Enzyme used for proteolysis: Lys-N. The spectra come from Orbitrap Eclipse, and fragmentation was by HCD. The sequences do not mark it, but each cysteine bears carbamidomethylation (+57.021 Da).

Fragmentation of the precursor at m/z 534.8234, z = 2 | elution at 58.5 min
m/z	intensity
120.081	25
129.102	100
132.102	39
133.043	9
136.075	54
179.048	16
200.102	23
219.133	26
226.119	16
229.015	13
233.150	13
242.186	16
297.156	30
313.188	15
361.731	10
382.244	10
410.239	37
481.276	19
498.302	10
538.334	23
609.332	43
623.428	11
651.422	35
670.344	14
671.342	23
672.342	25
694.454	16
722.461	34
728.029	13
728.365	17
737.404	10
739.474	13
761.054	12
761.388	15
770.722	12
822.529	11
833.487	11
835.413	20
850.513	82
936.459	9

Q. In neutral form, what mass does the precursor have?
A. Take the m/z, subtract 1.00728, multiply what remains by 2, and you get 1067.632 Da.

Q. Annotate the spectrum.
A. y2 +LS at 219.13 | b2 +KI at 242.19 | b5 +PQA at 538.33 | b6 +I at 651.42 | b7 +A at 722.46 | b7(2+) at 361.73 | b8 +Q at 850.51 | b8-17 at 833.49 | a6 at 623.43 | int(PQA) at 297.16 | int(QAI) at 313.19 | int(IPQA) at 410.24 | int(PQAIA) at 481.28 | int(PQAIAQ) at 609.33

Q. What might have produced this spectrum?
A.
1. KIPQAIAQLS (very high)